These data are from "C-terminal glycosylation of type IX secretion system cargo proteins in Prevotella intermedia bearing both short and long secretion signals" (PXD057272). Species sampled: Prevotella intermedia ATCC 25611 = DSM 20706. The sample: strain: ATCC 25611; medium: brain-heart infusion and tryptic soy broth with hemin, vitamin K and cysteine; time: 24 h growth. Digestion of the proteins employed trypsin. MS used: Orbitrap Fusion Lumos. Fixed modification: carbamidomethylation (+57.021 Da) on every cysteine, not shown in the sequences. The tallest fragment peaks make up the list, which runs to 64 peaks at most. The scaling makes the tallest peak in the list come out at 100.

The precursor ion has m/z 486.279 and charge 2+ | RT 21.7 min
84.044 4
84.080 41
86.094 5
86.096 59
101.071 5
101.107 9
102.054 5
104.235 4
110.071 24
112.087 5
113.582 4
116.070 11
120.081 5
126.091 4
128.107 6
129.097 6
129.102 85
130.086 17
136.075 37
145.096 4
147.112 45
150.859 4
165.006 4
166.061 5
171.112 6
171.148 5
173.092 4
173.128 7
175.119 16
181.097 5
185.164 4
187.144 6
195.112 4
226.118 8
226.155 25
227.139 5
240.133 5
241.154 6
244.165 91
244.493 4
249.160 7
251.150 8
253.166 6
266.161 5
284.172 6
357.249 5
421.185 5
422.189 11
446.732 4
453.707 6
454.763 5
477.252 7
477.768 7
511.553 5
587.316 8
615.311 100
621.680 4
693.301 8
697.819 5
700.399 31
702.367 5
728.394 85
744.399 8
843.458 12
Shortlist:
#1 LRSEELPK: firm
PTMs: none
Explained intensity: 67%
Source protein: Biopolymer transport protein ExbD/TolR (CLI71_07615, A0A0H5B023)
Protein positions: 131-138
Organism: Prevotella intermedia
Order not shown by the fragments: L1-R2, S3-E5
Peak identities: 84.04 immonium E-H2O; 84.08 immonium K-NH3; 86.10 immonium L/I; 101.11 immonium K; 102.05 immonium E; 112.09 immonium R-NH3; 129.10 y1-H2O; 130.09 y1-NH3; 147.11 y1; 226.16 y2-H2O; 227.14 y2-NH3; 244.17 y2; 253.17 b2-NH3; 357.25 y3; 477.77 parent-NH3 2+; 587.32 a5; 615.31 b5; 700.40 a6; 702.37 y6; 728.39 b6